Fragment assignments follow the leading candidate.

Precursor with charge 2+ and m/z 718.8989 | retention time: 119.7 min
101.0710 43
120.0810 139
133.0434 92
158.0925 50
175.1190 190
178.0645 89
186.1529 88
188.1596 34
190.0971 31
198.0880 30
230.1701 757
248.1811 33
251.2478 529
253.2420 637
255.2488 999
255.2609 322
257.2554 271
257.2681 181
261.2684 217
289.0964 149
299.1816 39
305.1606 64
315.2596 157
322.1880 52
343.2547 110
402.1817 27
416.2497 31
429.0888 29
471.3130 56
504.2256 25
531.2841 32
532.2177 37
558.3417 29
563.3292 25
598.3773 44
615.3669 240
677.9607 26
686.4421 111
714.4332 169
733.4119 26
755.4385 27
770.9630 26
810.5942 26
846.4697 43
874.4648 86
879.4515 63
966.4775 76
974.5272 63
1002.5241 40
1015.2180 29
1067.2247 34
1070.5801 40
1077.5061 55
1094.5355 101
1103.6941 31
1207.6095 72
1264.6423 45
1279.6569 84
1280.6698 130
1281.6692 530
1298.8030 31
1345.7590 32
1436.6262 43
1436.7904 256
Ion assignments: y1+ +R at 175.1190; y2+ +F at 322.1880; y4+ +QL at 563.3292; y7+ +GVC[Carbamidomethyl] at 879.4515; y8+ +S at 966.4775; y9+ +Q at 1094.5355; b1+ +[TMT6plex]-L at 343.2547; b2+ +Q at 471.3130; b3+ +S at 558.3417; b4+ +G at 615.3669; b5+ +V at 714.4332; b6+ +C[Carbamidomethyl] at 874.4648; b7+ +Q at 1002.5241; y1-NH3+ at 158.0925; y2-NH3+ at 305.1606; y9-NH3+ at 1077.5061; a1+ at 315.2596; a5+ at 686.4421; a6+ at 846.4697; a7+ at 974.5272; p+ at 1436.7904; internal C[Carbamidomethyl]QL at 402.1817; Q immonium at 101.0710; F immonium at 120.0810; C(cam) immonium at 133.0434; tag ion at 230.1701
Ranked matches: {"[TMT6plex]-LQSGVC[Carbamidomethyl]QLFR": 0.99}
Theoretical neutral mass: 1435.7809 Da
Explained intensity: 38%
Bonds covered: 9 of 9
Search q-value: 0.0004
Protein match: Aspartate--tRNA ligase, cytoplasmic (A0A3Q2CH56)
Organism: Cyprinodon variegatus
Neutral mass: 1435.783 Da
Order taken from the database: none

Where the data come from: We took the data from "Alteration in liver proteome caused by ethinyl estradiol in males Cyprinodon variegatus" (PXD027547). The biological source of the sample is Cyprinodon variegatus. Sample details: run type: fraction series; material: liver; sex: male; TMT mix: 5 ethinyl estradiol 100 ng/L pools and 5 solvent control (DMSO) pools; time: 7 days exposure. The peptides result from digestion with trypsin. The experiment used LTQ Orbitrap Elite as its mass spectrometer.